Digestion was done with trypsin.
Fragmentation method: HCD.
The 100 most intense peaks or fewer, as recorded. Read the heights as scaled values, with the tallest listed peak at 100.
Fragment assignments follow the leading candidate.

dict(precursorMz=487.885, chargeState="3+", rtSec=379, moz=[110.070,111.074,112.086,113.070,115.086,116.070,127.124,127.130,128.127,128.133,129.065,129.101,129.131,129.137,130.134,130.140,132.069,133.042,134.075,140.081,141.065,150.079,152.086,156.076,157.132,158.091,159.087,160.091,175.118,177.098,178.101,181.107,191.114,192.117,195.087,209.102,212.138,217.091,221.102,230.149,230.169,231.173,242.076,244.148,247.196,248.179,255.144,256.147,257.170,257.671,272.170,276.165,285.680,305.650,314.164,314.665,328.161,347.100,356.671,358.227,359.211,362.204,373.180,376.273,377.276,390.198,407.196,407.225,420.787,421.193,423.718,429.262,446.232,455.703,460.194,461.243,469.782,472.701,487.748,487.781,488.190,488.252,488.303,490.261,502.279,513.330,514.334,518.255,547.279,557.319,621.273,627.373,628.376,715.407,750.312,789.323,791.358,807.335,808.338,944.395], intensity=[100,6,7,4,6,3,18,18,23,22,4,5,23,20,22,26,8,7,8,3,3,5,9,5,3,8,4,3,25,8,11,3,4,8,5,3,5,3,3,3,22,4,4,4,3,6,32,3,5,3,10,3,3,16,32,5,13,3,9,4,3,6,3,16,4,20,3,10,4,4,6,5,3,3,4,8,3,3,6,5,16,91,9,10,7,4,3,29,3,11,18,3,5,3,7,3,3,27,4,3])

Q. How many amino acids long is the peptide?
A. Residues: 10.

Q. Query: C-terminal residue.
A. R, arginine.

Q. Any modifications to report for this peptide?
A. Yes, it has a TMT 6/10/11-plex tag on the N-terminus, carbamidomethylation on C1 and carbamidomethylation on C6.

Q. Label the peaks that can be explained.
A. 175.12 is y1, 276.17 is y2, 461.24 is y4, 621.27 is y5, 750.31 is y6, 807.34 is y7, 944.40 is y8, 472.70 is y8++, 390.20 is b1, 518.26 is b2, 328.16 is b3++, 356.67 is b4++, 421.19 is b5++, 158.09 is y1-NH3, 373.18 is y3-NH3, 789.32 is y7-H2O, 362.20 is a1, 490.26 is a2, 195.09 is internal-HG, 347.10 is internal-GEC[+57.0215], 110.07 is Imm-H, 112.09 is Imm-R-NH3, 133.04 is Imm-C(cam), 230.17 is tag ion, 127.12 is reporter, 127.13 is reporter, 128.13 is reporter, 128.13 is reporter, 129.13 is reporter, 129.14 is reporter, 130.13 is reporter, 130.14 is reporter, 111.07 is Imm-H M+1, 231.17 is tag ion M+1, 808.34 is y7 M+1

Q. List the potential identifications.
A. [+229.1629]-C[+57.0215]QHGEC[+57.0215]ANTR (0.99)

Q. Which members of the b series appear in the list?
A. b1, b2, b3, b4 and b5.